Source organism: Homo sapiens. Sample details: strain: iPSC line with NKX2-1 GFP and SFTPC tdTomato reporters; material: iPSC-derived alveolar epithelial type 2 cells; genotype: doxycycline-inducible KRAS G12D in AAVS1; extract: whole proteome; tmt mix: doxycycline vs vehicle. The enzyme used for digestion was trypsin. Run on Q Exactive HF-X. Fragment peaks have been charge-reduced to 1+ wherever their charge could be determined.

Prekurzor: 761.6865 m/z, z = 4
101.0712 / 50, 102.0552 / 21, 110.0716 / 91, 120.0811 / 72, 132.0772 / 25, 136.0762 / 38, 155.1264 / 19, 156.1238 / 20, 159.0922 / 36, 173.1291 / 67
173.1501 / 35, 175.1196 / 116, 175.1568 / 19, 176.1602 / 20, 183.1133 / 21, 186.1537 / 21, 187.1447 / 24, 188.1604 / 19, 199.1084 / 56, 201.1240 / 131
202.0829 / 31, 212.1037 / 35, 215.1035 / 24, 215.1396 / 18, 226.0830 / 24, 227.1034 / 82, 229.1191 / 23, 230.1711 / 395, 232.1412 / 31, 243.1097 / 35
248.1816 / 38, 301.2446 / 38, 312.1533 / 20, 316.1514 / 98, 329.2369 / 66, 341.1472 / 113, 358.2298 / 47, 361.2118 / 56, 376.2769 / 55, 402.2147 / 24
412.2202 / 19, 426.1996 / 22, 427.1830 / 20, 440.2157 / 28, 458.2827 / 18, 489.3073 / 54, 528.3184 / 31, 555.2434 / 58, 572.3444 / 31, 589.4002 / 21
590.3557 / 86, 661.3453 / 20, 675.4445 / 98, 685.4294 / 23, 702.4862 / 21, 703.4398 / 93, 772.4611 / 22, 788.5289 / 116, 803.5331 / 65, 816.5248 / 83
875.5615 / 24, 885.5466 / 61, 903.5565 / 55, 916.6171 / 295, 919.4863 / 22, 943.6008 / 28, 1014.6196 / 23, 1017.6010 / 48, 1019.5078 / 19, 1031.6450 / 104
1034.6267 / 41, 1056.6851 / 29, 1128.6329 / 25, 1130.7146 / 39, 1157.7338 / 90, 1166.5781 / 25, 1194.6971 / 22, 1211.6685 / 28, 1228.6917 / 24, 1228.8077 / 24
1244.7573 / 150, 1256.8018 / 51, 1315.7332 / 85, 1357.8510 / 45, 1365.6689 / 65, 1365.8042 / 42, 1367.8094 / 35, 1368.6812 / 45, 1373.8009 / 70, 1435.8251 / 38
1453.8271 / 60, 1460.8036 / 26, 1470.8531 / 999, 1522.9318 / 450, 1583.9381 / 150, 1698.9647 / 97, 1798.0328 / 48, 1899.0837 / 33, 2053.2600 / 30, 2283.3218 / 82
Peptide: MK[TMT6plex]TILSNQTVDIPENVDITLK[TMT6plex]GR (0.99)
Formula: C127[13C]8H233N33[15N]2O41S
Theoretical neutral mass: 3042.7153 Da
Precursor error: +0.5 ppm
Explained intensity: 66%
Bonds covered: 21 of 22
Source protein: Large ribosomal subunit protein uL6 (RPL9, P32969)
Location: 1-23
Taxon: Homo sapiens
Order not fixed by the main ion series: M1-K2
Peak annotations: y_1 175.12 | y_2 232.14 | y_3 589.40 | y_4 702.49 | y_5 803.53 | y_6 916.62 | y_7 1031.65 | y_8 1130.71 | y_9 1244.76 | y_10 1373.80 | y_11 1470.85 | y_12 1583.94 | y_13 1698.96 | y_14 1798.03 | y_15 1899.08 | b_2 489.31 | b_3 590.36 | b_4 703.44 | b_5 816.52 | b_6 903.56 | b_7 1017.60 | b_11 1460.80 | y_7-NH3 1014.62 | y_11-NH3 1453.83 | b_3-H2O 572.34 | b_4-H2O 685.43 | b_6-H2O 885.55 | b_8-NH3 1128.63 | b_9-H2O 1228.69 | a_4 675.44 | a_5 788.53 | a_6 875.56 | internal LS-CO 173.13 | internal LS-H2O 183.11 | internal TI-CO 187.14 | internal PE-CO 199.11 | internal LS 201.12 | internal SN 202.08 | internal VD 215.10 | internal TI 215.14 | internal PE 227.10 | internal DI 229.12 | internal NQ 243.11 | internal TVD 316.15 | internal PEN 341.15 | internal PENV 440.22 | internal PENVD 555.24 | immonium Q 101.07 | immonium E 102.06 | whole tag 230.17